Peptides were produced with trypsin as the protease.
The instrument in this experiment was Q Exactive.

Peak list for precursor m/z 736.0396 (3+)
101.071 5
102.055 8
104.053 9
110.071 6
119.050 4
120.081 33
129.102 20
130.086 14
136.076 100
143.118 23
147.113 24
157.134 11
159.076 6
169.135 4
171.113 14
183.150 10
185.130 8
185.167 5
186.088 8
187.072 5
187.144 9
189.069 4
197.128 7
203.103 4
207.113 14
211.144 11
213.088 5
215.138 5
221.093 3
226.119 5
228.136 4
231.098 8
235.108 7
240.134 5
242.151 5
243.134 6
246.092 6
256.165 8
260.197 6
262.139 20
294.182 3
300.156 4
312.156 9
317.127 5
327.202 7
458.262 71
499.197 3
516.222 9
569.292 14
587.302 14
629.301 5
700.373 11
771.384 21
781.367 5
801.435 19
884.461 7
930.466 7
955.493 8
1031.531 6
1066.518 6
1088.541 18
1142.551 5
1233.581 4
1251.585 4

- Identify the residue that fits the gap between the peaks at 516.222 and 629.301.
  The peaks are 113.079 apart, matching leucine or isoleucine (L/I) with residue mass 113.084.

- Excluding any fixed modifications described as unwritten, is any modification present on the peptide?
  No, nothing to report.

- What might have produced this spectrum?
  MGGAQAIAALAYGTETIEPVDK
Estimated confidence: near certain
Lower-ranked matches: none found

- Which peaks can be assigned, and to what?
  136.076	imm(Y)
458.262	y4
147.113	y1
771.384	b9
262.139	y2
129.102	y1-H2O
801.435	y7
1088.541	y10
569.292	y5-H2O
587.302	y5
207.113	internal-AY-CO
130.086	y1-NH3
157.134	internal-AI-CO
104.053	imm(M)
516.222	b6
187.144	internal-TI-CO
312.156	internal-PVD
185.130	internal-AI
256.165	internal-AIA
102.055	imm(E)
231.098	internal-TE
186.088	internal-GGA
955.493	b11
197.128	internal-PV
930.466	y8
327.202	internal-AIAA
235.108	internal-AY
884.461	b10
159.076	internal-GT
246.092	b3
243.134	internal-IE
1031.531	y9
213.088	internal-TE-H2O
629.301	b7
317.127	b4
101.071	imm(Q)
215.138	internal-TI
203.103	internal-TE-CO
169.135	internal-PV-CO
189.069	b2
1233.581	y11-H2O
499.197	b6-NH3
221.093	internal-YG